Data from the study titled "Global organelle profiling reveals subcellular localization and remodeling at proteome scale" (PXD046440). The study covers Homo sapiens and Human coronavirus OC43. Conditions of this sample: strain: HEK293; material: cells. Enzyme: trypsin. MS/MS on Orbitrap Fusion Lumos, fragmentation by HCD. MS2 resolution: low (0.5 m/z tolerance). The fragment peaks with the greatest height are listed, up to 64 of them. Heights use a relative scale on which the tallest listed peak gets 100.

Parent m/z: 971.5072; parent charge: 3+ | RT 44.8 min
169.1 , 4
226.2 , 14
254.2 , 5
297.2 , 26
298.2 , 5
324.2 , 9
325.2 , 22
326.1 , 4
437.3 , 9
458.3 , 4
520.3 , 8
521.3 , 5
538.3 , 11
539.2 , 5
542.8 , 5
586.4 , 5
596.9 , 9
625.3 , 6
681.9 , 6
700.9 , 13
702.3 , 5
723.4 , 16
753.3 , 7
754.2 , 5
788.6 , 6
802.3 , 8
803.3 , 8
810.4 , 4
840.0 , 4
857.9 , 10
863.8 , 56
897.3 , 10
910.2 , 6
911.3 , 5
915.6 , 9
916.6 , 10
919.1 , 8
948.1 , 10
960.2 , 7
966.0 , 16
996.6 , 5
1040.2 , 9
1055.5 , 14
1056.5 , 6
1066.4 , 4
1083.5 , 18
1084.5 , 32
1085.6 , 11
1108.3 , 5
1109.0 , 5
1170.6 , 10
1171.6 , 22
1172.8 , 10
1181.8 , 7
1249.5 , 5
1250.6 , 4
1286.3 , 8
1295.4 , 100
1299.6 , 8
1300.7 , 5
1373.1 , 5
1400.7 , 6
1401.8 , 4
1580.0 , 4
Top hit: APGVPEFHSSILVTDLGHGTSSPPAPVSR
Confidence: high
Mods: none
Molecular formula: C129H202N36O41
Monoisotopic mass: 2911.4828 Da
Precursor error: +5.8 ppm
Explained intensity: 34%
Species: Homo sapiens
Measured neutral mass: 2911.500 Da
Fragment matches: 458.3 y4, 723.4 y7, 810.4 y8, 897.3 y9, 1055.5 y11, 596.9 y12 2+, 1249.5 y13, 625.3 y13 2+, 681.9 y14 2+, 1108.3 y22 2+, 1181.8 y23 2+, 863.8 y25 3+, 915.6 y27 3+, 948.1 y28 3+, 169.1 b2, 226.2 b3, 325.2 b4, 297.2 a4, 1056.5 y11 M+1, 1250.6 y13 M+1